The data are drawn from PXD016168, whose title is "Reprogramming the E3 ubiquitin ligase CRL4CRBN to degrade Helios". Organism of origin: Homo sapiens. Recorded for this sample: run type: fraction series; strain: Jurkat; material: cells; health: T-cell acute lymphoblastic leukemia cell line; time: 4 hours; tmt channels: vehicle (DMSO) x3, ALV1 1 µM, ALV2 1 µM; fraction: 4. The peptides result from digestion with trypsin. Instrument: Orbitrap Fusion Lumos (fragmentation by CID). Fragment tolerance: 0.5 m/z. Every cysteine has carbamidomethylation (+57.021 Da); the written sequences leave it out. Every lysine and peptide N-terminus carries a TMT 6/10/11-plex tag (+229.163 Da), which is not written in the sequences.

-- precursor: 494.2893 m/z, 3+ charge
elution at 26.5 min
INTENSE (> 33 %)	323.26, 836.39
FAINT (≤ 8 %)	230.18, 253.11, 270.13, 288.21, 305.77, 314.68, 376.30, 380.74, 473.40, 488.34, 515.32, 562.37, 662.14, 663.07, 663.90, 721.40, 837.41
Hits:
#1 QAYEDLRK, probability 0.99
Elemental formula: C60[13C]8H111N15[15N]2O19; Calculated monoisotopic mass: 1479.8451 Da; Error: +0.6 ppm; Share of listed intensity explained: 86%; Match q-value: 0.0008; Organism: Homo sapiens
Fragment matches: 376.30 = y1 | 323.26 = y3²⁺ | 380.74 = y4²⁺ | 562.37 = y7²⁺ | 721.40 = b4 | 836.39 = b5 | 837.41 = b5 13C